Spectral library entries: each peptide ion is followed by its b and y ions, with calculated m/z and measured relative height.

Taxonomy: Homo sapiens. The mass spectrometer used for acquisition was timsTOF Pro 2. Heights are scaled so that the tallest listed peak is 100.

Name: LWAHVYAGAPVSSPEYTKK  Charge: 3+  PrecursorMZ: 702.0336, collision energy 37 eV
1263.658; 18 y12 | 1206.636; 20 y11 | 1165.615; 18 b11 | 1135.599; 61 y10 | 1066.547; 17 b10 | 1038.547; 8 y9 |
969.494; 46 b9 | 939.478; 53 y8 | 898.457; 29 b8 | 867.446; 17 y16²⁺ | 852.446; 34 y7 | 841.436; 32 b7 |
770.398; 82 b6 | 765.414; 62 y6 | 670.343; 18 b13²⁺ | 668.361; 37 y5 | 607.335; 39 b5 | 583.311; 28 b11²⁺ |
568.303; 100 y10²⁺ | 539.319; 40 y4 | 533.777; 68 b10²⁺ | 508.267; 42 b4 | 485.251; 42 b9²⁺ | 449.732; 30 b8²⁺ |
426.727; 23 y7²⁺ | 383.211; 78 y6²⁺ | 376.255; 44 y3 | 371.208; 24 b3 | 300.171; 53 b2

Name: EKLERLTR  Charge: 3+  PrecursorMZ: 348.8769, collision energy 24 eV
787.478; 6 y6 | 769.457; 16 b6 | 674.394; 100 y5 | 656.373; 56 b5 | 545.352; 6 y4 | 394.243; 30 y6²⁺ |
389.251; 19 y3 | 371.229; 28 b3 | 337.701; 34 y5²⁺ | 328.690; 39 b5²⁺

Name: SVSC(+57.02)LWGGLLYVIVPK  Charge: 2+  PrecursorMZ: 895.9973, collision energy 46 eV
1604.887; 10 y14 | 1448.761; 4 b13 | 1357.824; 19 y12 | 1335.677; 4 b12 | 1244.740; 15 y11 | 1236.608; 4 b11 |
1073.545; 15 b10 | 1058.661; 100 y10 | 1001.639; 5 y9 | 944.618; 27 y8 | 847.377; 10 b8 | 831.534; 11 y7 |
790.355; 16 b7 | 733.334; 27 b6 | 718.450; 24 y6 | 555.386; 23 y5 | 547.254; 18 b5 | 456.318; 14 y4 |
434.170; 31 b4 | 343.234; 40 y3 | 274.140; 68 b3 | 244.166; 29 y2 | 187.108; 20 b2

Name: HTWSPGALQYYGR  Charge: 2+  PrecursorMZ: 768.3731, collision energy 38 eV
1398.680; 29 y12 | 1297.632; 46 y11 | 1111.553; 38 y10 | 1024.521; 60 y9 | 978.479; 44 b9 | 927.468; 70 y8 |
799.410; 26 y6 | 737.337; 34 b7 | 609.278; 13 b5 | 512.225; 24 b4 | 425.193; 100 b3 | 395.204; 32 y3 |
239.114; 93 b2